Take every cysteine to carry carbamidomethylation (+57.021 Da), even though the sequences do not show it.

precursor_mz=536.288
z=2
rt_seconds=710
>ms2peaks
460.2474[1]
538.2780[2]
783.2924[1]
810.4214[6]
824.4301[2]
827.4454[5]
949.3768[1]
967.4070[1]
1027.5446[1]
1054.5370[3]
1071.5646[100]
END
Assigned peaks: 460.2474 [y4], 827.4454 [y7], 810.4214 [b7]
Best candidate: MIPNRPTSR
Reliability: strong
Monoisotopic mass: 1070.5655 Da
Backbone bonds with an ion: 3 of 8

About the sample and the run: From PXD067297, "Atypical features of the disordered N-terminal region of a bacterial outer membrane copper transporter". The sample was sourced from Caulobacter vibrioides NA1000. Recorded for this sample: strain: NA1000; medium: PYE. The peptides result from digestion with trypsin. These spectra were measured on timsTOF Pro.